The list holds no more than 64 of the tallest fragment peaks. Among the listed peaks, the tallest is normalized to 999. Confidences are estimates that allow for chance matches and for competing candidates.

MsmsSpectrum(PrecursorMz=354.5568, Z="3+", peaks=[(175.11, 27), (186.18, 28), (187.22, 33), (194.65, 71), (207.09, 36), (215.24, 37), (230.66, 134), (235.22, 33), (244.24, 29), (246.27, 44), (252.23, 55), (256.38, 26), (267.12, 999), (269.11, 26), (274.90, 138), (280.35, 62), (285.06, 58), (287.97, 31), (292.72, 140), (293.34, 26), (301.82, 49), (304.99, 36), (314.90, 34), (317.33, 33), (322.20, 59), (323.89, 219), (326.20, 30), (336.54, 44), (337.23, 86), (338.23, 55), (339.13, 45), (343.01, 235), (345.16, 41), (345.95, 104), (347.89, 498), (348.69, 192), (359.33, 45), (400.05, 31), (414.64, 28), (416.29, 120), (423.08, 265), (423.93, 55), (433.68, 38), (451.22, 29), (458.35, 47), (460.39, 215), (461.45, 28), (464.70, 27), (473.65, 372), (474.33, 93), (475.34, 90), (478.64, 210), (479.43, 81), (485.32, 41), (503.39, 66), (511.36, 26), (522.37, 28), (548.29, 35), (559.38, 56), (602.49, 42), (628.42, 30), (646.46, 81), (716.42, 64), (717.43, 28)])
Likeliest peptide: KSTVSVTLVK
Match probability: 99%
Modifications: none | Chemical formula: C47H88N12O15 | Calculated monoisotopic mass: 1060.6492 Da | Share of listed intensity explained: 20% | Precursor neutral mass: 1060.649 Da | Stretches of unproven order: K1-T3, V9-K10
What each peak is:
y2+	246.27
y3+	359.33
y4+	460.39
y4++	230.66
y5+	559.38
y6+	646.46
y6++	323.89
b3+	317.33
b4+	416.29
b5+	503.39
b6+	602.49
b6-H2O++	292.72
y4+ iso1	461.45

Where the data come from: Organisms in this study: Bathymodiolus thermophilus and Bathymodiolus azoricus. Sample conditions: material: gill tissue. Enzymatic digestion was performed using trypsin. The fragment scans are low resolution (about ±0.5 m/z).